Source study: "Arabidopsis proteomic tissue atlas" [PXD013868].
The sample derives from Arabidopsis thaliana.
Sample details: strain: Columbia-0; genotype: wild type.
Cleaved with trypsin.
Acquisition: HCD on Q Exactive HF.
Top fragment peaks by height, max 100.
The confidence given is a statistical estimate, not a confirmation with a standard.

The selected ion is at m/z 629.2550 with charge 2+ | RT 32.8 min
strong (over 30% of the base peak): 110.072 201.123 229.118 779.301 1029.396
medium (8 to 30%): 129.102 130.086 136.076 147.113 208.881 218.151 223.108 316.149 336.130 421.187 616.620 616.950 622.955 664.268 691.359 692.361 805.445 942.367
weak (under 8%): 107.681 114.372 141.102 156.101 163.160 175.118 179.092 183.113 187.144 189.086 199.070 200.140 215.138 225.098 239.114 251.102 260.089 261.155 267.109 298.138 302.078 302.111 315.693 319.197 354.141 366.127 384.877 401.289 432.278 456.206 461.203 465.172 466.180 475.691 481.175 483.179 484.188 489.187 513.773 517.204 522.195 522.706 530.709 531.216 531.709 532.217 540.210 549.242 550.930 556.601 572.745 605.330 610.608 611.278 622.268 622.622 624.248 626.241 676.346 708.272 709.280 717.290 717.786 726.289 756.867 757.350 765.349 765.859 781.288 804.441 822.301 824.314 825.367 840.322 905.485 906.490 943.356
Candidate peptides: {"DLSYDDQC[Carbamidomethyl]NK": 0.99}
Molecular formula: C50H76N14O22S
Precursor error: -2.0 ppm
Explained intensity: 57%
Bond coverage: 8 of 9
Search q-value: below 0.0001
Observed mass: 1256.495 Da
Order not fixed by the main ion series: D1-L2
Fragment matches:
m/z 147.113: y1
m/z 261.155: y2
m/z 421.187: y3
m/z 549.242: y4
m/z 664.268: y5
m/z 779.301: y6
m/z 942.367: y7
m/z 1029.396: y8
m/z 229.118: b2
m/z 316.149: b3
m/z 709.280: b6
m/z 129.102: y1-H2O
m/z 130.086: y1-NH3
m/z 532.217: y4-NH3
m/z 298.138: b3-H2O
m/z 461.203: b4-H2O
m/z 201.123: a2
m/z 223.108: int(SY-CO)
m/z 251.102: int(SY)
m/z 366.127: int(SYD)
m/z 136.076: Y immonium
Probable second peptide in the scan: ESHEENNHTISGDLTAK [z=3] - y2 218.151, y3 319.197, b3 354.141, y7 691.359, y8 804.441